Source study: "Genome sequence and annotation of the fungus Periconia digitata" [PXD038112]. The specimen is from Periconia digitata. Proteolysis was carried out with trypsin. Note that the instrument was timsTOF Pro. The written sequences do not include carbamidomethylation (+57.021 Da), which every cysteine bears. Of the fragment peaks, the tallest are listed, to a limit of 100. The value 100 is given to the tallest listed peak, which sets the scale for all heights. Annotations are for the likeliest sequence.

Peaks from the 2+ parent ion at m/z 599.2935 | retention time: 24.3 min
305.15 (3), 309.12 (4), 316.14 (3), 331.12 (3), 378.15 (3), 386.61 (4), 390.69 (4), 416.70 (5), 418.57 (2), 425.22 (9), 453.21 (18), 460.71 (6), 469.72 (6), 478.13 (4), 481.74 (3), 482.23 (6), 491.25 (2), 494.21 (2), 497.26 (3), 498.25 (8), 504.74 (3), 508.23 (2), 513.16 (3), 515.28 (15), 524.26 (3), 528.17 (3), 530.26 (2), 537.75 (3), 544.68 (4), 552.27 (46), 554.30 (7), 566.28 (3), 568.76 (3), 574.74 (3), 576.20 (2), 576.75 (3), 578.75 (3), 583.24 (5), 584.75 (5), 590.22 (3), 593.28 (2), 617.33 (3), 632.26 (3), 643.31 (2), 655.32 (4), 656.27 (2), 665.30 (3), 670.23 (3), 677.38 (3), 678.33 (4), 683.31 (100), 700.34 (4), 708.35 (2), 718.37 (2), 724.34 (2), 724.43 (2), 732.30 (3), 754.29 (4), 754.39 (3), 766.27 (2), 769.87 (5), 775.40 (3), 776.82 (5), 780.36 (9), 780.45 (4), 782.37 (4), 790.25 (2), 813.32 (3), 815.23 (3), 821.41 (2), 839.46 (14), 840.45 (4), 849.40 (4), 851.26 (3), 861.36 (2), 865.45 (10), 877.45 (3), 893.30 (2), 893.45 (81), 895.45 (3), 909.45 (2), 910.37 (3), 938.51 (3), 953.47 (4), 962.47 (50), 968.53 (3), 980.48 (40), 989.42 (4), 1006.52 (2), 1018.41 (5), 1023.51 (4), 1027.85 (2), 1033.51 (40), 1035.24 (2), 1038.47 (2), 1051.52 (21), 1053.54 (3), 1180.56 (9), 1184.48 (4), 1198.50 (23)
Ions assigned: 390.69 is b7++; 453.21 is b4+; 481.74 is b9-H2O++; 497.26 is y5-H2O+; 498.25 is y5-NH3+; 515.28 is y5+; 552.27 is b5+; 655.32 is a6+; 665.30 is b6-H2O+; 683.31 is b6+; 780.36 is b7+; 865.45 is a8+; 893.45 is b8+; 962.47 is b9-H2O+; 980.48 is b9+; 1033.51 is b10-H2O+; 1051.52 is b10+
First choice: TDVHVMPISAQ, near certain, 99%
Molecular formula: C51H84N14O17S
Calculated mass: 1196.5860 Da
Mass error: -11.3 ppm
Explained intensity: 59%
Protein: Elongation factor 1-alpha (PDIGIT_LOCUS4892, A0A9W4UAL4)
Residues: 460-470
Protein's organism: Periconia digitata
Observed mass: 1196.572 Da
Specificity: one end was not made by the enzyme